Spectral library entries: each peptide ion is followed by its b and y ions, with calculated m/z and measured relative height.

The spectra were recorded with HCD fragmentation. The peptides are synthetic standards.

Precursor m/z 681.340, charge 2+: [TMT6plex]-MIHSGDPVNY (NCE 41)
182.081, 300 <y1>;
296.124, 300 <y2>;
361.211, 3000 <b1>;
378.207, 900 <b5++>;
435.721, 9999 <b6++>;
474.295, 4599 <b2>;
484.247, 500 <b7++>;
611.354, 1300 <b3>;
698.386, 300 <b4>;
755.407, 200 <b5>;
870.434, 1800 <b6>

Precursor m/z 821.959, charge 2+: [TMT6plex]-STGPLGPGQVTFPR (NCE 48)
175.119, 5595 <y1>;
272.172, 5595 <y2>;
317.202, 8095 <b1>;
418.250, 5356 <b2>;
419.240, 2262 <y3>;
475.271, 9999 <b3>;
520.288, 1310 <y4>;
572.324, 1428 <b4>;
619.356, 595 <y5>;
685.408, 4880 <b5>;
742.430, 6308 <b6>;
804.436, 238 <y7>;
896.504, 952 <b8>;
901.489, 714 <y8>;
958.510, 952 <y9>;
1024.562, 595 <b9>;
1071.595, 238 <y10>;
1168.647, 357 <y11>;
1225.669, 238 <y12>

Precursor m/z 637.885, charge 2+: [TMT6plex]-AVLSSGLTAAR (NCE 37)
175.119, 8398 <y1>;
246.156, 900 <y2>;
301.207, 9999 <b1>;
317.193, 1000 <y3>;
400.276, 8197 <b2>;
418.241, 800 <y4>;
513.360, 5000 <b3>;
531.325, 400 <y5>;
588.346, 1200 <y6>;
600.392, 3100 <b4>;
675.378, 1999 <y7>;
687.424, 2199 <b5>;
744.445, 9901 <b6>;
762.410, 5297 <y8>;
857.529, 4799 <b7>;
875.495, 6601 <y9>;
958.577, 2600 <b8>;
974.563, 6098 <y10>;
1029.614, 1400 <b9>;
1100.651, 2199 <b10>

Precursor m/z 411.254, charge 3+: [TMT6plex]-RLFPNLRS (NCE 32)
106.050, 600 <y1>;
193.639, 3100 <b1++>;
250.181, 900 <b2++>;
262.151, 200 <y2>;
293.669, 3300 <y5++>;
323.716, 2300 <b3++>;
372.242, 700 <b4++>;
375.235, 1400 <y3>;
386.271, 500 <b1>;
429.263, 8100 <b5++>;
485.805, 2800 <b6++>;
489.278, 3300 <y4>;
586.331, 9999 <y5>;
733.399, 1000 <y6>;
846.483, 700 <y7>;
857.519, 600 <b5>

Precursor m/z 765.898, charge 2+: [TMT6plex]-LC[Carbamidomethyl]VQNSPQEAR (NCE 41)
175.119, 7997 <y1>;
246.156, 9599 <y2>;
343.254, 6401 <b1>;
375.199, 1000 <y3>;
503.285, 9999 <b2>;
600.310, 4299 <y5>;
602.353, 5297 <b3>;
687.342, 2400 <y6>;
730.412, 5800 <b4>;
801.385, 2099 <y7>;
844.455, 4699 <b5>;
929.444, 2099 <y8>;
931.487, 3300 <b6>;
1028.512, 1800 <y9>;
1156.598, 400 <b8>;
1188.543, 3601 <y10>;
1285.641, 500 <b9>